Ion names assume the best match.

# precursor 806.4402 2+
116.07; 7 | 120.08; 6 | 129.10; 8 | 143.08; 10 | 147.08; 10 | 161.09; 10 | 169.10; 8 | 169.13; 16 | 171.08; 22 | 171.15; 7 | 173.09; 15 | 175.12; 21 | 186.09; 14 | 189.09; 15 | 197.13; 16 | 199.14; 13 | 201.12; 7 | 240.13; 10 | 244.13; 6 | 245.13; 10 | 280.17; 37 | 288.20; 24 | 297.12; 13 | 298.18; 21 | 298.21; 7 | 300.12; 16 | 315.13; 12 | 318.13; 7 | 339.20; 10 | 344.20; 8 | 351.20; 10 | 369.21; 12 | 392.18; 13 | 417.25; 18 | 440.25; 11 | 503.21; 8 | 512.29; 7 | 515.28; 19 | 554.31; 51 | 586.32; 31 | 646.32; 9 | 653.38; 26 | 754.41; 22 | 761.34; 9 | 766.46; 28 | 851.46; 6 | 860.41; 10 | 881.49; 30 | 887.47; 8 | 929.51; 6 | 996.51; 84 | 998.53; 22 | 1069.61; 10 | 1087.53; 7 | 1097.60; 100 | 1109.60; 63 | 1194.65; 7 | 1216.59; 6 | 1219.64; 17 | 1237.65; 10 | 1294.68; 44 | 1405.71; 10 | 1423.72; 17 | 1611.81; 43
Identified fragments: 147.08 = y2 +AG | 515.28 = y6 | 929.51 = y10 | 586.32 = b6 | 754.41 = b8 +PA | 851.46 = b9 +P | 998.53 = b10 +F | 1097.60 = b11 +V | 1194.65 = b12 +P | 1069.61 = a11 | 120.08 = F immonium
Shortlist:
1. KLASADPAPFVPVTAAG [confident]
Chemical formula: C74H118N18O22
Error: -0.6 ppm
Share of listed intensity explained: 21%
Cleavages seen: 8 of 16
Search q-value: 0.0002
Protein: Long-chain-fatty-acid--CoA ligase (lcfB1, A0ABY3YSN3)
Species: Streptomyces rimosus

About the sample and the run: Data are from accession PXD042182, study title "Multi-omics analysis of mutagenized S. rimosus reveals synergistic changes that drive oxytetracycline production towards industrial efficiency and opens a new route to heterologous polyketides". Sample source (organism): Streptomyces rimosus subsp. rimosus. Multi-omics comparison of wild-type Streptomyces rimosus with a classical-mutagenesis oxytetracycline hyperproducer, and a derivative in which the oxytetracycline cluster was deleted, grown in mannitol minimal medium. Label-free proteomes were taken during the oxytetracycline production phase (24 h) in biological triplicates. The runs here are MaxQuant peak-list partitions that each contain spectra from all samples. The digesting enzyme was trypsin. Instrument of acquisition: Q Exactive HF. Fragments with a clear isotope pattern were recalculated as singly charged ions.